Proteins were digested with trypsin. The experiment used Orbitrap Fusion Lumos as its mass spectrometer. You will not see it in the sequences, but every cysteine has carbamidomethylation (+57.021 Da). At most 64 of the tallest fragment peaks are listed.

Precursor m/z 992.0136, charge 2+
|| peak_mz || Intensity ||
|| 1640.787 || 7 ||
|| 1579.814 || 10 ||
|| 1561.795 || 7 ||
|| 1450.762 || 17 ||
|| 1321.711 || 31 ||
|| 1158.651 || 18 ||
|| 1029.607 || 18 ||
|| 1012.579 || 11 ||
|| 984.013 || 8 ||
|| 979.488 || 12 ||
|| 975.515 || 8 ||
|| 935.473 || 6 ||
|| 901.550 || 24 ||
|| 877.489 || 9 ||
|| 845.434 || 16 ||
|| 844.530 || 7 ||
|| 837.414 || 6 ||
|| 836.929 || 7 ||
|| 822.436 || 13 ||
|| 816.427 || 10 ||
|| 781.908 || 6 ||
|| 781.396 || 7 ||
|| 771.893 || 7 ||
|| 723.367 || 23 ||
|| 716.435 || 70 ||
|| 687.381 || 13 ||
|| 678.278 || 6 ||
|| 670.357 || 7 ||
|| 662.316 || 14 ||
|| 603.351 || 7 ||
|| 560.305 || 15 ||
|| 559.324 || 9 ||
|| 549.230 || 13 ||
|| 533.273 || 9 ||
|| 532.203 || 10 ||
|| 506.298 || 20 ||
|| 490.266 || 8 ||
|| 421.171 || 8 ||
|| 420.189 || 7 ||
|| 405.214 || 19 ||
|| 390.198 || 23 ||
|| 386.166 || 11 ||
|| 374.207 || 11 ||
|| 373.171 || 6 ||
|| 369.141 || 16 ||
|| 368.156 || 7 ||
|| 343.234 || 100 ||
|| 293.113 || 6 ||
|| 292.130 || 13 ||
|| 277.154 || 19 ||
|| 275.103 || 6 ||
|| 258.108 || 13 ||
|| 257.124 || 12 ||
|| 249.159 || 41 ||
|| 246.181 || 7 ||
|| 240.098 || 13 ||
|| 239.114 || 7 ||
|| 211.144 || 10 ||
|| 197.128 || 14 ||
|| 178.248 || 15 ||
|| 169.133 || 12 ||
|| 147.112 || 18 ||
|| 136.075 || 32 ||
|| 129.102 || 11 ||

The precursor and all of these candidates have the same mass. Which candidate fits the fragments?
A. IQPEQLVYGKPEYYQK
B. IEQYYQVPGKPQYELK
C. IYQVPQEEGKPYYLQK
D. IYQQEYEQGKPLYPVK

D
Tally of matched b and y ions: 2 for A, 3 for B, 4 for C and 17 for D.

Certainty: almost certain
What each peak is: 343.234 y3; 716.435 y6; 249.159 a2; 136.075 imm(Y); 1321.711 y11; 901.550 y8; 506.298 y4; 277.154 b2; 405.214 b3; 1158.651 y10; 1029.607 y9; 147.112 y1; 1450.762 y12; 845.434 y14-NH3^2+; 197.128 PV internal; 662.316 b5; 292.130 YQ internal; 258.108 QE internal; 240.098 QE-H2O internal; 549.230 YQQE internal; 257.124 QQ internal; 169.133 PV-CO internal; 129.102 y1-H2O; 386.166 QQE internal; 1012.579 y9-NH3; 374.207 PLY internal; 211.144 PL internal; 533.273 b4; 421.171 QEY internal; 781.396 y13-NH3^2+; 368.156 QQE-H2O internal; 420.189 YQQ internal; 1561.795 y13-NH3; 1640.787 b13; 844.530 y7; 246.181 y2; 935.473 y15^2+; 293.113 EY internal; 275.103 EY-H2O internal